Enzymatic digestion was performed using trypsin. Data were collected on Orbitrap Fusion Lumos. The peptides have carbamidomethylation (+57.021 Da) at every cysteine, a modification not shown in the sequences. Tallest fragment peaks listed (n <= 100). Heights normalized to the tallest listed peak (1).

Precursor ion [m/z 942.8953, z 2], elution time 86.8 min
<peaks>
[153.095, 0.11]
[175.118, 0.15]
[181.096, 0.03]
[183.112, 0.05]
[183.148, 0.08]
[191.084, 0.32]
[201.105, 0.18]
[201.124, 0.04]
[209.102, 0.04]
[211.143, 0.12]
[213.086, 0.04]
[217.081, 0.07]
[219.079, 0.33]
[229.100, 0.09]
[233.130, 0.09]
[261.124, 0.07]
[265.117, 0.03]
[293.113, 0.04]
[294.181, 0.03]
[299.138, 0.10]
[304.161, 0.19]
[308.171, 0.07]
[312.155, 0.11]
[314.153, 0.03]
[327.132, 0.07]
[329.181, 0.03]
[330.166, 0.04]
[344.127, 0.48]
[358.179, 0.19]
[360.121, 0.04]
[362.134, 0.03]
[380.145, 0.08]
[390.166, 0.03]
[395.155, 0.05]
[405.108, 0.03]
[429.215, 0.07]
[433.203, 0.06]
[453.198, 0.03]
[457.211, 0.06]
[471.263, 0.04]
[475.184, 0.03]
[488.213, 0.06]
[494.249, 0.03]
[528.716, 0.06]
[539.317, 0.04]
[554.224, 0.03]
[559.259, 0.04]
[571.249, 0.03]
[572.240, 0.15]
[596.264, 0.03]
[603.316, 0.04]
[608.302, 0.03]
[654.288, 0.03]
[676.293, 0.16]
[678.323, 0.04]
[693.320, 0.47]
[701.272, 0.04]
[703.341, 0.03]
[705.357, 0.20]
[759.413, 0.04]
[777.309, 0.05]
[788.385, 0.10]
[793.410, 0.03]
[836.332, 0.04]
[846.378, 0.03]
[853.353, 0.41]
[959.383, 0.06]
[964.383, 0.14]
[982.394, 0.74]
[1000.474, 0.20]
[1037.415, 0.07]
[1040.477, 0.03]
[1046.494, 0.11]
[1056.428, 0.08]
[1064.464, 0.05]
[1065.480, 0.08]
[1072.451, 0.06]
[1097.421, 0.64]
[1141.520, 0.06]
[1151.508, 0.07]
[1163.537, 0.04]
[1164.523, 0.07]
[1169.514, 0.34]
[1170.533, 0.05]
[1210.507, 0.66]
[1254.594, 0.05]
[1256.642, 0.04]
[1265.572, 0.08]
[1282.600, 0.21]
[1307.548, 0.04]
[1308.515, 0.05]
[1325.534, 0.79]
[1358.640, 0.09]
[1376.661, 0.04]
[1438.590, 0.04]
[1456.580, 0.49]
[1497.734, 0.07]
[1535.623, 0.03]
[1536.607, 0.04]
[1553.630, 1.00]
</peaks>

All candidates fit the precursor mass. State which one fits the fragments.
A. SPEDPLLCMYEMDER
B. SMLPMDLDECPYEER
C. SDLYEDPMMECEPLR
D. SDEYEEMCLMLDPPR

Answer: B

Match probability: 99%
Fragment matches:
175.118 y1
183.148 internal-LP-CO
191.084 a2
201.105 internal-PM-CO
211.143 internal-LP
219.079 b2
229.100 internal-PM
233.130 internal-PY-CO
261.124 internal-PY
265.117 internal-YE-CO
293.113 internal-YE
304.161 y2
314.153 b3-H2O
344.127 internal-PMD
390.166 internal-PYE
405.108 internal-DEC
429.215 b4
433.203 y3
457.211 internal-LPMD
475.184 internal-MDLD
572.240 internal-PMDLD
596.264 y4
676.293 y5-NH3
693.320 y5
777.309 y12++
836.332 y6-NH3
853.353 y6
964.383 y7-H2O
982.394 y7
1097.421 y8
1210.507 y9
1308.515 y10-NH3
1325.534 y10
1456.580 y11
1535.623 y12-H2O
1536.607 y12-NH3
1553.630 y12